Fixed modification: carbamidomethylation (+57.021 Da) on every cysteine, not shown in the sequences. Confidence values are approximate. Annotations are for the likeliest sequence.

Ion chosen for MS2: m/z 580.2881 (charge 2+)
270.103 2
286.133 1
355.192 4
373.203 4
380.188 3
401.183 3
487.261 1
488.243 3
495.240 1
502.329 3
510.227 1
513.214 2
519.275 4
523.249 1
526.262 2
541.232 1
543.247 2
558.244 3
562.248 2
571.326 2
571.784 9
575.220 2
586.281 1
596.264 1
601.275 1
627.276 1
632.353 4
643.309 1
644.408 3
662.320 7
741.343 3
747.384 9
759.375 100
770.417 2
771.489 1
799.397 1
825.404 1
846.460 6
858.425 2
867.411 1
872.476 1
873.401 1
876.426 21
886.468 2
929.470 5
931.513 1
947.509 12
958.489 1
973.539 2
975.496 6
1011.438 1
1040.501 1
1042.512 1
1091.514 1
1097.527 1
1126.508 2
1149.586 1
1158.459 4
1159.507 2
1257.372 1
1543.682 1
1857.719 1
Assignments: 759.375 -> y6, 571.784 -> p-NH3(2+), 662.320 -> y5, 929.470 -> y8, 380.188 -> y6(2+), 270.103 -> b3-H2O, 872.476 -> y7, 799.397 -> b8
Call: ETGIPSDVWR, probability 99%
Elemental formula: C51H78N14O17 | Explained intensity: 47% | Organism: Periconia digitata | Measured neutral mass: 1158.562 Da

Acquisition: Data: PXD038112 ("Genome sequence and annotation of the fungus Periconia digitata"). Species of origin: Periconia digitata. Experimental condition: strain: Y3 (CNCM I-4278); material: mycelium. The enzyme used for digestion was trypsin. Analysis was carried out on timsTOF Pro.